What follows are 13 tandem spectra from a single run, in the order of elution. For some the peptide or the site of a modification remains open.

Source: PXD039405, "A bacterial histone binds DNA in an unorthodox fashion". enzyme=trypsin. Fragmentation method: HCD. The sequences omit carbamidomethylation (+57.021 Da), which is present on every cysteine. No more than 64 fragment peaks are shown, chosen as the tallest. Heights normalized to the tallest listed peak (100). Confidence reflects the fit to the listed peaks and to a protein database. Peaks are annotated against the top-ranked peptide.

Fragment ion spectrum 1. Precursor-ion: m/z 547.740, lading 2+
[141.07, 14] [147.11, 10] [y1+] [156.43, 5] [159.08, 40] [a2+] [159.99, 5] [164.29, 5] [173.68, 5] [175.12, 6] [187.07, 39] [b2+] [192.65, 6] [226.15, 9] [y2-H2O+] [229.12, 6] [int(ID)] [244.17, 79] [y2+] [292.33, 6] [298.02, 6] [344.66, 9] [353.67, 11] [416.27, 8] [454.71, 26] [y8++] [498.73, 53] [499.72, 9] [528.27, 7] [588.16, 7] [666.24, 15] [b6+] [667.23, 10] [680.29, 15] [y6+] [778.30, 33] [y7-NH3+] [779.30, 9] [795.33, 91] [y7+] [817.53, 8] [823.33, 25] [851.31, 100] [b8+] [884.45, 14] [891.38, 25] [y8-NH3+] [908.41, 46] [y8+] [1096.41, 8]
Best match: GEIDNDANPK, carrying a sodium ion in place of a proton (+21.982 Da) at an undetermined site (90%)

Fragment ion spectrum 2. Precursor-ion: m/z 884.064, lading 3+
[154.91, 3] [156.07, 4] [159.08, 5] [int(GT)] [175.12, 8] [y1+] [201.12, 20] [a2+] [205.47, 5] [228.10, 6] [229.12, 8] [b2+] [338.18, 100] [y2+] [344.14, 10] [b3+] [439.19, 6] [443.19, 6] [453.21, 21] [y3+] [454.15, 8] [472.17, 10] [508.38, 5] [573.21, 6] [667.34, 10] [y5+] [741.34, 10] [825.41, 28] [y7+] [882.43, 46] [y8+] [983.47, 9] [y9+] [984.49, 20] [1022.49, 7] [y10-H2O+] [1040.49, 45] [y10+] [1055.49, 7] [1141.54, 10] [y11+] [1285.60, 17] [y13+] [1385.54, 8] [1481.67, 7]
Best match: VEDSGTETAGTGTGTGSTGTGGTTIDYR via the M+1 peak (90%)

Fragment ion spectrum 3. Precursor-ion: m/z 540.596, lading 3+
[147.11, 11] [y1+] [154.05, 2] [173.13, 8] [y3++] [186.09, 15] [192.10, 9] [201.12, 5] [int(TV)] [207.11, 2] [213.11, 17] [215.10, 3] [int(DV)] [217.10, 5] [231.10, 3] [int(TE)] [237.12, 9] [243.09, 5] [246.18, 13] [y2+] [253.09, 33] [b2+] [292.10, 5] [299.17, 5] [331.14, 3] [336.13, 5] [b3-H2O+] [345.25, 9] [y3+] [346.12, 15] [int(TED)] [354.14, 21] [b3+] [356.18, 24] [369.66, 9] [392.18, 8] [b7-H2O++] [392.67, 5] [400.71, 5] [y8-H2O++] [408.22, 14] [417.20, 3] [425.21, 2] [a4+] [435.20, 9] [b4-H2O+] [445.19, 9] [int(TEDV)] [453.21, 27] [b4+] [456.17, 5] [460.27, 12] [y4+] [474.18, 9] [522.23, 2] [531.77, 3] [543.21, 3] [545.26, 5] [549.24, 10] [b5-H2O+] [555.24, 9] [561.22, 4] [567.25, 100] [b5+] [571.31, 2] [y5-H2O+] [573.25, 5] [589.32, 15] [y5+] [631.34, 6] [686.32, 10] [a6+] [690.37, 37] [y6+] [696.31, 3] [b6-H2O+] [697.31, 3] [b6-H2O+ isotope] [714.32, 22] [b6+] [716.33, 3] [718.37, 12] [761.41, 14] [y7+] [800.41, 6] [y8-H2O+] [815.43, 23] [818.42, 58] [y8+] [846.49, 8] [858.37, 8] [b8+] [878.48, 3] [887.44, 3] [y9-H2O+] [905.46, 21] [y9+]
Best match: HDTVNFSGATEDVVK via the M+1 peak (99%)

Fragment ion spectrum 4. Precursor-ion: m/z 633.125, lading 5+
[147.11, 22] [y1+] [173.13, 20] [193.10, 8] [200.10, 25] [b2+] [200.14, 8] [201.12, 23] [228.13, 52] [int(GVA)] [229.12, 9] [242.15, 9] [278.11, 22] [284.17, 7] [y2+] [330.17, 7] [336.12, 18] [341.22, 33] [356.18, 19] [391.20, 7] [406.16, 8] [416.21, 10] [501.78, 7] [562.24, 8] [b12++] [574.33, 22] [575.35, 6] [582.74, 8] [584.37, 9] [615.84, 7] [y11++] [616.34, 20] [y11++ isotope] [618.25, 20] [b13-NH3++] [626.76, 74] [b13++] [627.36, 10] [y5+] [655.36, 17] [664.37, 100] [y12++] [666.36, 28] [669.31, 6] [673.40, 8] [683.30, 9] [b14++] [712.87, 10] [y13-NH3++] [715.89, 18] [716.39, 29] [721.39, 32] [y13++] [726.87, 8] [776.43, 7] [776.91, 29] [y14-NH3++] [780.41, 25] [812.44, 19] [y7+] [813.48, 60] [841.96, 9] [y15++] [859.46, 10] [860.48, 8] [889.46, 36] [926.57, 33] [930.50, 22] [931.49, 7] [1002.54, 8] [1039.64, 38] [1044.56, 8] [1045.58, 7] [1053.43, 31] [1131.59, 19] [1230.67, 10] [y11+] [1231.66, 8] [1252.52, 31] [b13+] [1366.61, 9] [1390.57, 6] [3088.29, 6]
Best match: AQDNGESHGGVAEILIQNPPAHLGQPVFHK via the M+1 peak (90%)

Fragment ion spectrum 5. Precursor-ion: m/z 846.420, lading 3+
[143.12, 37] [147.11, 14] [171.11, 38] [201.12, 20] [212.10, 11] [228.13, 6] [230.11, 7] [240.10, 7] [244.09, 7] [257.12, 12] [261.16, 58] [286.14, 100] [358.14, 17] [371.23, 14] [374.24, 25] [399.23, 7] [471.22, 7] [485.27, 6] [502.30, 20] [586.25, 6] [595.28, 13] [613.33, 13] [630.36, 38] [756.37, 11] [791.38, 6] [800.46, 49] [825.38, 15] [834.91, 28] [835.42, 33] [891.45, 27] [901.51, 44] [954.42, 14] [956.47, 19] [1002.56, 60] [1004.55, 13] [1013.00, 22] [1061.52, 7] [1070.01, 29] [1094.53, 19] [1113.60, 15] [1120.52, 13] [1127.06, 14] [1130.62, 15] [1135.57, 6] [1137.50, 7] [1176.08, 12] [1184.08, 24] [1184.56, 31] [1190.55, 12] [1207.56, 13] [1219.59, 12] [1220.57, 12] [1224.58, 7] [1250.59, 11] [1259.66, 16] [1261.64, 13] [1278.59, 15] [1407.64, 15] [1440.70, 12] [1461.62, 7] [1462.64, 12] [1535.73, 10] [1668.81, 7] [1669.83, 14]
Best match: unassigned

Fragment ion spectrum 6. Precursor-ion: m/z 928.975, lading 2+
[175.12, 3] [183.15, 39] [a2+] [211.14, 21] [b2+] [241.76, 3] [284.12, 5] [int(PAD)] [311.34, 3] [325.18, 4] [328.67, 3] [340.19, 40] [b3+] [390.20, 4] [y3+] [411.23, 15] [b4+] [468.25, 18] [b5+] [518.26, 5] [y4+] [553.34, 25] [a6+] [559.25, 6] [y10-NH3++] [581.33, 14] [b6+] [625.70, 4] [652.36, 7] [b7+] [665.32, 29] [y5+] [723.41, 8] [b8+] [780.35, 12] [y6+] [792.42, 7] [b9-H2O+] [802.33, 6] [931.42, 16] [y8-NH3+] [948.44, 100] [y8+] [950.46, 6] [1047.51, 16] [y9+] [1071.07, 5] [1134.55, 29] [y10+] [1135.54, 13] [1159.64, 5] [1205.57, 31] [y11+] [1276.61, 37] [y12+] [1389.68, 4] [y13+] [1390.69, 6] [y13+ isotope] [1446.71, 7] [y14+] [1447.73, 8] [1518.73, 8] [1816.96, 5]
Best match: PIEAGLAASVPADFQNEK (99%)

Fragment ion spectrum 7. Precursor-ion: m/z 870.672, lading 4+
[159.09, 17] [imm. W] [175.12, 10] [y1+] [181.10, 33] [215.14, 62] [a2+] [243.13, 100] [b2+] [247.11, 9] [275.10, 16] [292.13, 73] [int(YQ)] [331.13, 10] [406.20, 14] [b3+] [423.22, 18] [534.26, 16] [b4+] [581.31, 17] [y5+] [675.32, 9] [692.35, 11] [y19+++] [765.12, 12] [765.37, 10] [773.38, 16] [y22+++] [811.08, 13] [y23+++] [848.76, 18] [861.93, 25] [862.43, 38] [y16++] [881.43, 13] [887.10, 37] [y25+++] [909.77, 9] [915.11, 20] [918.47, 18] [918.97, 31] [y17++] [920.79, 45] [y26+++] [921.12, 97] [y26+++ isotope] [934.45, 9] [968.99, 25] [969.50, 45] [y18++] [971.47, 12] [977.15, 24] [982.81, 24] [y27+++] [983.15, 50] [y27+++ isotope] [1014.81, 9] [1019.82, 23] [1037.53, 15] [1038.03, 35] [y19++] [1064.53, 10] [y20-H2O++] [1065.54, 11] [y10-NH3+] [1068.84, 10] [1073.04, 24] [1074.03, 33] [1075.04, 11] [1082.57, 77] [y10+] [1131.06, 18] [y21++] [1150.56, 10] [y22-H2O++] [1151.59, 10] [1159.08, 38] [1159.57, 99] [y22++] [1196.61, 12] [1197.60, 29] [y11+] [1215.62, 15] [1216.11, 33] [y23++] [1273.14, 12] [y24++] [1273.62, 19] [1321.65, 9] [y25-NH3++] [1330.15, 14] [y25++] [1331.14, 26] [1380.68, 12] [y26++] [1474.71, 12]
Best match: LEYQWTNNIGDAHTIGTRPDN[Deamidated]GMLSLGVSYR (95%)

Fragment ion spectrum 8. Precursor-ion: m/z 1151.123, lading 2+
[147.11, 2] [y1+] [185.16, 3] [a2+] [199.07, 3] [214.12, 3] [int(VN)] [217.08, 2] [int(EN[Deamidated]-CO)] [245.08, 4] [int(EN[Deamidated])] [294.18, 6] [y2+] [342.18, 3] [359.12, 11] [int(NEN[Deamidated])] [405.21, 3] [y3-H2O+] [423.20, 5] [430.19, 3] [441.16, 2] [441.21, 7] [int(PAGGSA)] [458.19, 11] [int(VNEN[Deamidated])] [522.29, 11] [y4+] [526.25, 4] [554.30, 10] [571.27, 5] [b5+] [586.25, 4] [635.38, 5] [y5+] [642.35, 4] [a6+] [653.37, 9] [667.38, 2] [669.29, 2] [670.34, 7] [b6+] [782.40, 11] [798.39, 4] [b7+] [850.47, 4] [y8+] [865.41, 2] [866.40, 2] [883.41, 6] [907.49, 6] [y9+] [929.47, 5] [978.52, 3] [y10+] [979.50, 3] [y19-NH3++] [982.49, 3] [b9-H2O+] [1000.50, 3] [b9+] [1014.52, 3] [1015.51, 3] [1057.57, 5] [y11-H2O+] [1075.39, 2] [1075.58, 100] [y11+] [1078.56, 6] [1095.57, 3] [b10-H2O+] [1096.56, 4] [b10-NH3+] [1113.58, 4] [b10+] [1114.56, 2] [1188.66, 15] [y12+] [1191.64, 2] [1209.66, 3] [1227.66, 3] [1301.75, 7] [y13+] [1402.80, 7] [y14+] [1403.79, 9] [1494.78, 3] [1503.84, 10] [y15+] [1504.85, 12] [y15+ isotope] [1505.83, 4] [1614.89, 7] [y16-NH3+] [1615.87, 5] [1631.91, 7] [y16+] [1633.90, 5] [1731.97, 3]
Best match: LVNEN[Deamidated]VQTTLIPAGGSAIVEFK (50%); or LVN[Deamidated]ENVQTTLIPAGGSAIVEFK (45%)
Same sequence; the site is what is uncertain.

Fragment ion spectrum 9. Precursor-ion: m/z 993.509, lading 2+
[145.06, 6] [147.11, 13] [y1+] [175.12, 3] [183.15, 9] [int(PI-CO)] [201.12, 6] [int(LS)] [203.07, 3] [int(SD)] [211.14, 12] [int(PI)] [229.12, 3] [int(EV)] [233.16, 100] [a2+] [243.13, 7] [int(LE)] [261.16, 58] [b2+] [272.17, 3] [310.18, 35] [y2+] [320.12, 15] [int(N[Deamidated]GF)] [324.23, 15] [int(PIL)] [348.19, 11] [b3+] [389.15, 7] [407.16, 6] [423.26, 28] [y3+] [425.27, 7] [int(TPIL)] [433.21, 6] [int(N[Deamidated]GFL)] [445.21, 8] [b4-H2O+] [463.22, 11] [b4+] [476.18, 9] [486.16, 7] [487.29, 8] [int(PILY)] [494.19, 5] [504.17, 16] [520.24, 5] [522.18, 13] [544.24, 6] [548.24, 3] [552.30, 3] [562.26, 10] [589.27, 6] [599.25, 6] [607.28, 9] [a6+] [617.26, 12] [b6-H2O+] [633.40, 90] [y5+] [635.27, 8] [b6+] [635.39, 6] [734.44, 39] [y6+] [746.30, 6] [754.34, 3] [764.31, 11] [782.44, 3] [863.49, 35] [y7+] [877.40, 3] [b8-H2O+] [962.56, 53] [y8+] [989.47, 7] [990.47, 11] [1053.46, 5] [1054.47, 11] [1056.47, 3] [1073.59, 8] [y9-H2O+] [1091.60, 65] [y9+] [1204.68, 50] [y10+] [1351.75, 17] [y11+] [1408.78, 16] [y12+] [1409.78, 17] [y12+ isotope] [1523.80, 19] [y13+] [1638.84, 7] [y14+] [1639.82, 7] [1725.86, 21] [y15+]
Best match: FLSDN[Deamidated]GFLEVETPILYK (98%)

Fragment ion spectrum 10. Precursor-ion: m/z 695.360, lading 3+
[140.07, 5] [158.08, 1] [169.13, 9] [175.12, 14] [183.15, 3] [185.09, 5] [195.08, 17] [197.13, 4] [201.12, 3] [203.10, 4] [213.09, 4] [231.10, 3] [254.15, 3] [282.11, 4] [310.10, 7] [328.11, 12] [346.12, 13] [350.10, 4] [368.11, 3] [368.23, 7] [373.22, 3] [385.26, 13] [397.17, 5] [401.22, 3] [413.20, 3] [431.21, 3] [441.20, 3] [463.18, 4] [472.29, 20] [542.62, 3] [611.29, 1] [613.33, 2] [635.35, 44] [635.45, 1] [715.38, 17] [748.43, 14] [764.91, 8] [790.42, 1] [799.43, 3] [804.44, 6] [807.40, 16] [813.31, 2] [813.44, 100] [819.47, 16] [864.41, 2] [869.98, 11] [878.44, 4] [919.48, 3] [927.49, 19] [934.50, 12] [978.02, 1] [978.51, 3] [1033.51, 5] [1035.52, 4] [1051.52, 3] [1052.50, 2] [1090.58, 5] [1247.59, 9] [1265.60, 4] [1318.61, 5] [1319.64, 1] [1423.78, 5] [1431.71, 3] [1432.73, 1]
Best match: none found

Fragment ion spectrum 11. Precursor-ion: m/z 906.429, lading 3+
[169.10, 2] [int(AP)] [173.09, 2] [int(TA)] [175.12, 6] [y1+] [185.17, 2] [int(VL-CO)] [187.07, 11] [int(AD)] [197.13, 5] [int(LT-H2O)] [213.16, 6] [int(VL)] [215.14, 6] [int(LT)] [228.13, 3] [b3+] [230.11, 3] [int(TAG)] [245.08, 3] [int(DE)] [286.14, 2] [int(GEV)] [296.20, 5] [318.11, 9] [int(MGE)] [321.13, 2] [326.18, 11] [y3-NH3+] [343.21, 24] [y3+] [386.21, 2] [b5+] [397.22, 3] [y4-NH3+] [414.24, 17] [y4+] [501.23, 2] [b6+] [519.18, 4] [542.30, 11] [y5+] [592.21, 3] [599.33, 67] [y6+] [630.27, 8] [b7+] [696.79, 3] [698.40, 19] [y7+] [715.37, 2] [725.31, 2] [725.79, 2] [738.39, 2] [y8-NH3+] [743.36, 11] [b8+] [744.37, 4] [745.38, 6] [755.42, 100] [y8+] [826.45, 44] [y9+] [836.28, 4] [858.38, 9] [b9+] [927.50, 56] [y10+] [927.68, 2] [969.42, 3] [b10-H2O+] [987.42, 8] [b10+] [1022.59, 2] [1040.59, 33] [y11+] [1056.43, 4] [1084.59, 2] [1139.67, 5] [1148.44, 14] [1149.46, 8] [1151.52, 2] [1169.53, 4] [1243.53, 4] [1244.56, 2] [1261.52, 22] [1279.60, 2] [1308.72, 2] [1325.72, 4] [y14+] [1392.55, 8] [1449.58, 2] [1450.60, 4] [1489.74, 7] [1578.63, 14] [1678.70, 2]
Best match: AGVSADEIDECIMGEVLTAGVGQAPAR via the M+1 peak (90%)

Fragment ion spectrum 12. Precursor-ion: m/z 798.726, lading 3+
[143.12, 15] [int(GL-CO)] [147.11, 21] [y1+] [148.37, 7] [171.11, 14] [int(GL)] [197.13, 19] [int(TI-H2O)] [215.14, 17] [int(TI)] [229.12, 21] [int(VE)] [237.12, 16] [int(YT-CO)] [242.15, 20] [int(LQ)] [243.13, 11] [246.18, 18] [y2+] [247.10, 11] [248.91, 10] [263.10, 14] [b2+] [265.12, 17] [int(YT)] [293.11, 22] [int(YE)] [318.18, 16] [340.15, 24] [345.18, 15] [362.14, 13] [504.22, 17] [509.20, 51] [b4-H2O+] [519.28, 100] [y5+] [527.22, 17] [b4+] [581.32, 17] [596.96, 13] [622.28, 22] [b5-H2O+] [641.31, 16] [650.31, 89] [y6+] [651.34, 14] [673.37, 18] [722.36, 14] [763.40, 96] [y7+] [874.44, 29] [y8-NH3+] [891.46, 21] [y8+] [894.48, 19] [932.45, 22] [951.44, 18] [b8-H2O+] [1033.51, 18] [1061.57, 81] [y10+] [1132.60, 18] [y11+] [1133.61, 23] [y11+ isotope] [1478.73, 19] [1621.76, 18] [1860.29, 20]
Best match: FDYTIVETYEAGLQLMGSEVK via the M+1 peak (99%)

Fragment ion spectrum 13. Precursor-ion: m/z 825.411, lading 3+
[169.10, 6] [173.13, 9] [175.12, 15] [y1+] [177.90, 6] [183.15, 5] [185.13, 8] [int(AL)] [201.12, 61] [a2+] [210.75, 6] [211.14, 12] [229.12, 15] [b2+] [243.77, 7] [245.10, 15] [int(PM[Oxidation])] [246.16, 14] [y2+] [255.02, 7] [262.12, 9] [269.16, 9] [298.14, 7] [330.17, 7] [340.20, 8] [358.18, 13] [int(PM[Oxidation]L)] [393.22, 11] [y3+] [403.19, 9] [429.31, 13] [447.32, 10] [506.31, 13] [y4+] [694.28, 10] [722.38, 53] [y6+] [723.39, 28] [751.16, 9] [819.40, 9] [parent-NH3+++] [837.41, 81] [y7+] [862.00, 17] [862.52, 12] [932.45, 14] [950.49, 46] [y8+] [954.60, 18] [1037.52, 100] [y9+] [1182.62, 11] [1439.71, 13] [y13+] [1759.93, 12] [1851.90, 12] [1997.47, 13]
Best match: DIYPM[Oxidation]LTALSSDISLDSEIFAR via the M+1 peak (90%)